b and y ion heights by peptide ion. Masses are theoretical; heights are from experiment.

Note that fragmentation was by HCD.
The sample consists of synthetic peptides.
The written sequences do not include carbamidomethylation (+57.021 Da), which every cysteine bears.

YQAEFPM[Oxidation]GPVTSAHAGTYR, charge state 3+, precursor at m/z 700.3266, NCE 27
292.129	370	b2
352.677	15	y6(2+)
363.166	111	b3
482.236	18	y9(2+)
492.209	73	b4
496.251	36	y4
567.289	40	y5
580.296	17	y11(2+)
608.807	56	y12(2+)
639.277	58	b5
682.325	67	y13(2+)
704.347	47	y6
730.851	999	y14(2+)
775.385	27	y7
804.385	323	y15(2+)
862.417	37	y8
868.907	80	y16(2+)
904.425	389	y17(2+)
963.464	48	y9
1062.533	6	y10
1159.585	30	y11
1216.607	67	y12
1363.642	8	y13
1460.695	14	y14

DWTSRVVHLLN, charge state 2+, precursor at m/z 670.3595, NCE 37
133.061	159	y1
246.145	119	y2
302.114	101	b2
323.651	16	b5(2+)
359.229	5	y3
373.185	64	b6(2+)
403.161	17	b3
422.719	33	b7(2+)
491.249	963	b8(2+)
496.288	43	y4
547.791	124	b9(2+)
604.333	20	b10(2+)
612.846	10	y10(2+)
646.294	127	b5
745.363	180	b6
844.431	999	b7
981.490	372	b8
1038.605	41	y9
1094.574	37	b9

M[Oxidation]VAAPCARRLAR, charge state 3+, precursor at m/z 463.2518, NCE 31
175.119	190	y1
247.111	44	b2
500.285	165	y8(2+)
535.804	263	y9(2+)
571.322	999	y10(2+)
620.856	155	y11(2+)

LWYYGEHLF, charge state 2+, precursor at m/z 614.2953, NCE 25
166.086	34	y1
279.170	17	y2
300.171	542	b2
416.229	50	y3
463.234	74	b3
464.714	26	y7(2+)
475.214	15	b7(2+)
545.272	14	y4
557.753	51	y8(2+)
602.293	135	y5
626.297	9	b4
765.357	305	y6
928.420	999	y7
949.420	26	b7
1114.499	101	y8

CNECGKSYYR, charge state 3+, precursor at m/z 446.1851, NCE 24
175.119	75	y1
251.126	24	y3(2+)
275.081	181	b2
294.642	87	y4(2+)
338.182	328	y2
358.690	58	y5(2+)
387.201	317	y6(2+)
404.123	129	b3
418.655	31	b7(2+)
467.216	568	y7(2+)
501.246	261	y3
531.737	862	y8(2+)
564.154	22	b4
588.278	882	y4
588.759	999	y9(2+)
716.373	26	y5
773.394	78	y6